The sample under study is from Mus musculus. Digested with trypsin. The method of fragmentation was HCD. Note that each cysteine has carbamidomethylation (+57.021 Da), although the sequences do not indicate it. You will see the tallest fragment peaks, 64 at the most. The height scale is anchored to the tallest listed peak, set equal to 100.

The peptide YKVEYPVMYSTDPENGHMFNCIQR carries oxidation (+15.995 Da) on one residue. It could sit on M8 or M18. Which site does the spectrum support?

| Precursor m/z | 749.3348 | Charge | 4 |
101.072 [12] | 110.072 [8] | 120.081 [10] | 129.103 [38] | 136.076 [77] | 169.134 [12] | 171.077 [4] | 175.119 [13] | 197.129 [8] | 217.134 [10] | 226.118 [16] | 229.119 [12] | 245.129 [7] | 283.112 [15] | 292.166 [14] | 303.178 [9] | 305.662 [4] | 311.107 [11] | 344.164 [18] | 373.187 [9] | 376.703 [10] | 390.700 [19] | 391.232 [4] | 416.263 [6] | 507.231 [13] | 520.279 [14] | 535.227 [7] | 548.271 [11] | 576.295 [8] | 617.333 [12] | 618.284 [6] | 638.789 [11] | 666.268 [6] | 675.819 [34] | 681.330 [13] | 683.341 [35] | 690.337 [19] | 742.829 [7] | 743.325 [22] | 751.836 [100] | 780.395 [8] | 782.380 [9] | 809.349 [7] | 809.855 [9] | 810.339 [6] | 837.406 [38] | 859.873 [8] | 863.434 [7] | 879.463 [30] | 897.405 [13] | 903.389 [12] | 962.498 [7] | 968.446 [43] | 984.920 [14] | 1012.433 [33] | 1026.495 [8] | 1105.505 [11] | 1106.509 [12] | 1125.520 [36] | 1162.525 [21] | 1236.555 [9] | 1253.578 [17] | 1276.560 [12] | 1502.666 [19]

Checked against y12++ at 751.836, y7+ at 968.446 and y9+ at 1162.525: M8 fits, no fit for M18. The location is M8: YKVEYPVM[+15.9949]YSTDPENGHMFNCIQR.

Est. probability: 0.99
Fragment ions: 175.119 -> y1+ | 303.178 -> y2+ | 416.263 -> y3+ | 576.295 -> y4+ | 690.337 -> y5+ | 837.406 -> y6+ | 968.446 -> y7+ | 1105.505 -> y8+ | 1162.525 -> y9+ | 1276.560 -> y10+ | 1502.666 -> y12+ | 751.836 -> y12++ | 809.349 -> y13++ | 903.389 -> y15++ | 984.920 -> y16++ | 292.166 -> b2+ | 391.232 -> b3+ | 520.279 -> b4+ | 683.341 -> b5+ | 780.395 -> b6+ | 390.700 -> b6++ | 879.463 -> b7+ | 1026.495 -> b8+ | 742.829 -> y12-H2O++ | 743.325 -> y12-NH3++ | 962.498 -> b8-CH4SO+ | 169.134 -> int(PV-CO) | 197.129 -> int(PV) | 229.119 -> int(VE) | 283.112 -> int(M[+15.9949]Y-CO) | 311.107 -> int(M[+15.9949]Y) | 344.164 -> int(PVM[+15.9949]) | 507.231 -> int(YPVM[+15.9949]) | 535.227 -> int(PENGH) | 666.268 -> int(PENGHM) | 101.072 -> Imm-Q | 110.072 -> Imm-H | 120.081 -> Imm-F | 136.076 -> Imm-Y | 809.855 -> y13++ M+1 | 1106.509 -> y8+ M+1